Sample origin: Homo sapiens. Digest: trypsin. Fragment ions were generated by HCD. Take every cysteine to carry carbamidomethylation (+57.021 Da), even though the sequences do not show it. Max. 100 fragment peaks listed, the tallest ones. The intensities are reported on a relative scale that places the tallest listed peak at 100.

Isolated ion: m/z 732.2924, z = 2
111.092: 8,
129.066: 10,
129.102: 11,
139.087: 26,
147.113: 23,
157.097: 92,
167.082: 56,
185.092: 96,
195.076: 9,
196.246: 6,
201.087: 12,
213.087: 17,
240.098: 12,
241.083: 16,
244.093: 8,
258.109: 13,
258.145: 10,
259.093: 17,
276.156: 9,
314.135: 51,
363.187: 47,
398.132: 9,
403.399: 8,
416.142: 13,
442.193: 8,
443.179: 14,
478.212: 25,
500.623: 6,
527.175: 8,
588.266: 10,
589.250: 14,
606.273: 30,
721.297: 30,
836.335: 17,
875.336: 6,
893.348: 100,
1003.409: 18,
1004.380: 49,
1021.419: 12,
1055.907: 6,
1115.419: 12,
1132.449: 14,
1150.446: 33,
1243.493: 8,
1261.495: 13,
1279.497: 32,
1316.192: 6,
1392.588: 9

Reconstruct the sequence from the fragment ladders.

Since the precursor at m/z 732.2924 has charge 2+, its neutral mass is 1462.570 Da.

The y-ion series, read from the C-terminus, with a start of 19.018 (water plus a proton):
y1 147.113: +128.095 = K
y2 276.156: +129.043 = E
y3 363.187: +87.031 = S
y4 478.212: +115.025 = D
y5 606.273: +128.061 = Q
y6 721.297: +115.024 = D
y7 836.335: +115.038 = D
y8 893.348: +57.013 = G
y9 1021.419: +128.071 = Q
y10 1150.446: +129.027 = E
y11 1279.497: +129.051 = E
Beyond the last y ion, up to the whole peptide (MH+): 184.08 = a gap that may be P + S (this step gives no order)

b ions in order from the N-terminus, measured from a proton (1.007):
b2 185.092: +184.085 = a gap that may be P + S (this step gives no order)
b3 314.135: +129.043 = E
b4 443.179: +129.044 = E

These singly charged ions give only part of the sequence: (184.085 Da)EEQGDDQDSEK.

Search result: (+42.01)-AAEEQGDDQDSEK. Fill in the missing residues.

184.085 = (+42.01)-AA (calculated 184.085)
Total: 1462.570 Da calculated, 1462.570 Da from the precursor.

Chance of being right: 99%
Assigned peaks: y8 (893.348) | b2 (185.092) | a2 (157.097) | b2-H2O (167.082) | b3 (314.135) | y9-NH3 (1004.380) | y3 (363.187) | y10 (1150.446) | y11 (1279.497) | y5 (606.273) | y6 (721.297) | y4 (478.212) | y1 (147.113) | y9-H2O (1003.409) | y7 (836.335) | int(EE) (259.093) | int(EE-H2O) (241.083) | y10-H2O (1132.449) | b4 (443.179) | y5-NH3 (589.250) | int(EQ) (258.109) | y11-H2O (1261.495) | int(QGDD) (416.142) | int(AE) (201.087) | y9 (1021.419) | int(EQ-H2O) (240.098) | y1-H2O (129.102) | y5-H2O (588.266) | y2-H2O (258.145) | y2 (276.156) | int(DQ) (244.093) | y8-H2O (875.336)